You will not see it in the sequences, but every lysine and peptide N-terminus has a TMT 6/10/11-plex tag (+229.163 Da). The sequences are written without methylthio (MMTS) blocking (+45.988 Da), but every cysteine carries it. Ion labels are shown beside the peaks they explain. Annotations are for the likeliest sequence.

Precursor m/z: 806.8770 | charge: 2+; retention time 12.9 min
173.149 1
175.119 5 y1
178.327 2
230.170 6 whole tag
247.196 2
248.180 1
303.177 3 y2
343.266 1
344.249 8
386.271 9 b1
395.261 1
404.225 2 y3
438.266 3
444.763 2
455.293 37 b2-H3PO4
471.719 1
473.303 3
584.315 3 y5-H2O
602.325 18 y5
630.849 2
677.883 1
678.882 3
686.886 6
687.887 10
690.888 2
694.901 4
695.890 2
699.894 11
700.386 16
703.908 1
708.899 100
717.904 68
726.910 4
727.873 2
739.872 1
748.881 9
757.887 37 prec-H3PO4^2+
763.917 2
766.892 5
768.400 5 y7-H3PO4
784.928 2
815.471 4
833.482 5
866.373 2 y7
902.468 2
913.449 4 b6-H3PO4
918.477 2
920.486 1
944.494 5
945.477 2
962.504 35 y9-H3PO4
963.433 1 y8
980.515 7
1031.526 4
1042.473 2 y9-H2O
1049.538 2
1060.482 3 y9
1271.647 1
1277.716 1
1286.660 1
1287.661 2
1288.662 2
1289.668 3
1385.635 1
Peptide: RS(+79.97)PPPS(+79.97)PTTQR
P(correct): 95%
Could also be: RS(+79.97)PPPSPT(+79.97)TQR (confidence 5%)
The peaks do not settle the modification site.
Mods: phosphorylation on S2 and phosphorylation on S6
Error: +1.3 ppm
Share of listed intensity explained: 35%
From protein: Dynamin-3 (Dnm3, Q8BZ98)
Taxon: Mus musculus
Observed mass: 1611.739 Da
Order not shown by the fragments: P5-S6, P7-T8

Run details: Origin (species): Mus musculus. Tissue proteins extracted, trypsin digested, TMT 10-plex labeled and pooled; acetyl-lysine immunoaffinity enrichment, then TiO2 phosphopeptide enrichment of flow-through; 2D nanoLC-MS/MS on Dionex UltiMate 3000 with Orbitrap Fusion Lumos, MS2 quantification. Experimental condition: strain: C57BL/6J; material: quadriceps muscle; extract: TiO2 phosphopeptide enrichment (acetyl-lysine flow-through); sex: male; mixed groups: young, aged, aged + Corylin, pooled reference. The protease used was trypsin. Tandem mass spectra were obtained on Orbitrap Fusion Lumos.